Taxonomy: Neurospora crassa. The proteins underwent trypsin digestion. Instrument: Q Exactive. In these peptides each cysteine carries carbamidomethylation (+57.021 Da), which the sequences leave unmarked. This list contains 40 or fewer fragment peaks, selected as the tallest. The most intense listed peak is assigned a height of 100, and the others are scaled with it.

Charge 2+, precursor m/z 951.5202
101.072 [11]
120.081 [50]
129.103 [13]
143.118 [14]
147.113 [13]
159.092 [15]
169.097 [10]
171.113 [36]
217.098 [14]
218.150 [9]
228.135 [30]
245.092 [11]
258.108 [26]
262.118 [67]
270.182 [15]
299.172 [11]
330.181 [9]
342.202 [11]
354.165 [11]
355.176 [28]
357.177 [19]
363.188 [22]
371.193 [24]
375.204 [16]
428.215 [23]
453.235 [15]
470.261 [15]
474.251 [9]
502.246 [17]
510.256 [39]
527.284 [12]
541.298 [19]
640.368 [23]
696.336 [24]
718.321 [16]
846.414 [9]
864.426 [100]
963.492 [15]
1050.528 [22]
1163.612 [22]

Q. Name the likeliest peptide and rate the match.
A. VAVQELVLSVPAWFTDK [almost certain]

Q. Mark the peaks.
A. y1 +K (147.113), y3 +TD (363.188), y4 +F (510.256), y5 +W (696.336), y7 +PA (864.426), y8 +V (963.492), y9 +S (1050.528), y10 +L (1163.612), b2 +VA (171.113), b3 +V (270.182), b5 +QE (527.284), b6 +L (640.368), y1-H2O (129.103), y7-H2O (846.414), a2 (143.118), int(PA) (169.097), int(VQ) (228.135), int(QE) (258.108), int(AVQ) (299.172), int(ELV) (342.202), int(PAW) (355.176), int(VQE) (357.177), int(QEL) (371.193), int(AVQE) (428.215), int(VQEL) (470.261), int(PAWF) (502.246), int(PAWFTD) (718.321), Imm-Q (101.072), Imm-F (120.081), Imm-W (159.092)

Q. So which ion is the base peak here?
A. m/z 864.426 is y7: the last 7 residues (PAWFTDK), charge 1+.

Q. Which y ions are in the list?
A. y1, y3, y4, y5, y7, y8, y9 and y10.

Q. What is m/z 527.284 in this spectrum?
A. That's b5 at m/z 527.284, in other words the first 5 residues (VAVQE), charge 1+.